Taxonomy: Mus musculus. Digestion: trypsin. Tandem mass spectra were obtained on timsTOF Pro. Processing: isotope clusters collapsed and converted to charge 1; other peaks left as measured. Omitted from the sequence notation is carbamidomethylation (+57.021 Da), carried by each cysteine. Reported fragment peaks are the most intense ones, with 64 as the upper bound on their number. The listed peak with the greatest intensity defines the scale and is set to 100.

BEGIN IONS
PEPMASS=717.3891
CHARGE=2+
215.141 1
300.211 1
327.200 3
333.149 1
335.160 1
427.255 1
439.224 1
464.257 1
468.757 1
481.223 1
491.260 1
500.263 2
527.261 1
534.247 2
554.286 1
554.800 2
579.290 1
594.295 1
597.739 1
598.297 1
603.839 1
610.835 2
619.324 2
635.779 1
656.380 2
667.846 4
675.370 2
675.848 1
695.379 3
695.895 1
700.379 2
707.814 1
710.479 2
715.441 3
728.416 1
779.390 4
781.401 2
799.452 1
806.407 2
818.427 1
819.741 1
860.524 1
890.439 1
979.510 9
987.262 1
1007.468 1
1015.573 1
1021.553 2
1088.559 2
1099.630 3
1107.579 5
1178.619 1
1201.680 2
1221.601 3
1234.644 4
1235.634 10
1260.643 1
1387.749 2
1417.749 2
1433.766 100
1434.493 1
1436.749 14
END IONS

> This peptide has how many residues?
Length: 13 residues.

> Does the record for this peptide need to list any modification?
Yes. Modification list: lactylation on K8.

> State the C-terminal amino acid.
K, that is, lysine.

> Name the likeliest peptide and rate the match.
VVGAQSLK(+72.02)DMVSK
Confidence in the match: 85%
Alternatives: VVGAQSLKDMVSK(+72.02) (5%)
The doubt is over which residue is modified.

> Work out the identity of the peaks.
b4	327.200
y4	464.257
y9^2	554.286
y5	579.290
y12^2	667.846
y6	779.390
y8	979.510
y9	1107.579
y10	1178.619
y11	1235.634
parent	1433.766

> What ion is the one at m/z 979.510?
m/z 979.510 is y8: the last 8 residues (SLKDMVSK), charge 1+.

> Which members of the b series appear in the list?
b4.